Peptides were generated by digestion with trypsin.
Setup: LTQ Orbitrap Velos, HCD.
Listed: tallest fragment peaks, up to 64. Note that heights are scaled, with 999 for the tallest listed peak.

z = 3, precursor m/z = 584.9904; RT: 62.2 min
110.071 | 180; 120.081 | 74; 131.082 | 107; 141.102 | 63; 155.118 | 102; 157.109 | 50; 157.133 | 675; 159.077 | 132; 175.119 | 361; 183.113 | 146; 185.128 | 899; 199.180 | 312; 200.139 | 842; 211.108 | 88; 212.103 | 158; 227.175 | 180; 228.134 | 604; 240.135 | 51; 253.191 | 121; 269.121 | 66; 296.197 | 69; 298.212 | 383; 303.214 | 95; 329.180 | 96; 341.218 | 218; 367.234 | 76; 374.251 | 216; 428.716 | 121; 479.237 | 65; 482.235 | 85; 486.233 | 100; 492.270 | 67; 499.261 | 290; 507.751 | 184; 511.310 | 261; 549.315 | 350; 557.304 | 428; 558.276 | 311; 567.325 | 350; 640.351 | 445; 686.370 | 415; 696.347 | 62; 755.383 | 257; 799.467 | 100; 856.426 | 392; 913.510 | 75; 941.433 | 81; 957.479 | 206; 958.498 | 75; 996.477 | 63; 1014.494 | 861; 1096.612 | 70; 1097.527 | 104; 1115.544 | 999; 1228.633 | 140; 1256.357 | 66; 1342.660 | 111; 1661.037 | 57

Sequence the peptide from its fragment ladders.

Precursor m/z = 584.9904, charge = 3+, neutral mass = 1751.949 Da.

y series from the C-terminal end, starting value H2O + H+ (19.018):
y1 175.119: +156.101 = R
y2 303.214: +128.095 = K
y3 374.251: +71.037 = A
y4 511.310: +137.059 = H
y5 640.351: +129.041 = E
y6 755.383: +115.032 = D
y7 856.426: +101.043 = T
y8 957.479: +101.053 = T
y9 1014.494: +57.015 = G
y10 1115.544: +101.050 = T
y11 1228.633: +113.089 = L/I
y12 1342.660: +114.027 = N
The last y ion falls 410.30 short of MH+, which corresponds to an unread stretch

We read the b series from the N-terminus, starting from a proton (1.007):
b2 185.128: +184.121 = possibly A + L/I (order not shown)
b3 298.212: +113.084 = L/I

The complement of y 1342.660 lies 113.09 from b 298.212: L/I

So far the sequence reads [184.121 Da]LLNLTGTTDEHAKR, with masses in place of the unread parts. Leu and Ile weigh the same, so both are written L.

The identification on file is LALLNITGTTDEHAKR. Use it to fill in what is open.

184.121: LA, 184.121 by calculation
The whole peptide comes to 1751.953 Da, against 1751.949 measured.

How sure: 99%
Marked peaks: 110.071 (imm(H)), 131.082 (internal TG-CO), 157.109 (y1-H2O), 157.133 (a2), 159.077 (internal TG), 175.119 (y1), 185.128 (b2), 199.180 (internal LL-CO), 200.139 (internal AK), 227.175 (internal LL), 228.134 (internal LN), 298.212 (b3), 303.214 (y2), 329.180 (internal NIT), 341.218 (internal LLN), 374.251 (y3), 428.716 (y7^2+), 479.237 (y8^2+), 507.751 (y9^2+), 511.310 (y4), 558.276 (y10^2+), 640.351 (y5), 755.383 (y6), 856.426 (y7), 957.479 (y8), 996.477 (y9-H2O), 1014.494 (y9), 1097.527 (y10-H2O), 1115.544 (y10), 1228.633 (y11), 1342.660 (y12)